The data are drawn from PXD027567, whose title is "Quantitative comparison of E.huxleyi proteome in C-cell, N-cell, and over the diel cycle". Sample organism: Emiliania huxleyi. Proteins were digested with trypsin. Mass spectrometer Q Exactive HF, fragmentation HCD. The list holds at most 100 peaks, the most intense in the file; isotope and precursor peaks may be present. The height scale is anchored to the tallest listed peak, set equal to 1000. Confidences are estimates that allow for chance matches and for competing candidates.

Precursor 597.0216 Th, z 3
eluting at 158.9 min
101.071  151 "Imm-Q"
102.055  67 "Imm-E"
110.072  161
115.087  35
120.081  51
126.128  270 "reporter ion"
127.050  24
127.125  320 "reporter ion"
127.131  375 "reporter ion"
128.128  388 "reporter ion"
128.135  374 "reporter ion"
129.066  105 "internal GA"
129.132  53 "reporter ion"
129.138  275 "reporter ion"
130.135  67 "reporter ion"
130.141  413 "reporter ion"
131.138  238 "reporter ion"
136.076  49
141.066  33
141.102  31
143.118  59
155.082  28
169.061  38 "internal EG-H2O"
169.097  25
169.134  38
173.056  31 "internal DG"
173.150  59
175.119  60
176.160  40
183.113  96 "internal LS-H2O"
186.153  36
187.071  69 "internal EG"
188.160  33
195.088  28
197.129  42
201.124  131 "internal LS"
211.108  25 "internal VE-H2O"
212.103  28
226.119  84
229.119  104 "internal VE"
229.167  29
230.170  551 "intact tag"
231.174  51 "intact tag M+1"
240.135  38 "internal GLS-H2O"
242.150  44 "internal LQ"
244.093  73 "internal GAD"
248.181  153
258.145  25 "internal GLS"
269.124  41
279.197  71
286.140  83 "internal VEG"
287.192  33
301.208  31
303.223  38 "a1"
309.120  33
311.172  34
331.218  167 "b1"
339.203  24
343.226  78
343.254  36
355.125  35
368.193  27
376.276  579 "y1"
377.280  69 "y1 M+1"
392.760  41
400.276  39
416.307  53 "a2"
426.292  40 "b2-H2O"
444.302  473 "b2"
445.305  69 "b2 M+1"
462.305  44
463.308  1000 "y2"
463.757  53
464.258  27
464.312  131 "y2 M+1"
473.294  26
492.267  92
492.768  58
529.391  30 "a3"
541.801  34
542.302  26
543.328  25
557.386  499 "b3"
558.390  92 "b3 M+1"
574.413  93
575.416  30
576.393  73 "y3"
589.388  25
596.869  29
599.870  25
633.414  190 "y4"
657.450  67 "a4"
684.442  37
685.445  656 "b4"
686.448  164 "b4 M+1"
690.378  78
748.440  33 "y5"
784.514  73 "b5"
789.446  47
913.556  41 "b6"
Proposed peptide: (+229.16)-TILQVEGADGLSK(+229.16) (almost certain, 99%)
Mods: a TMT 6/10/11-plex tag on the N-terminus and a TMT 6/10/11-plex tag on K13 | Formula: C73[13C]8H139N17[15N]2O25 | Precursor mass error: +1.7 ppm | Bond coverage: 11 of 12 | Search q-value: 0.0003 | Order not fixed by the main ion series: G7-A8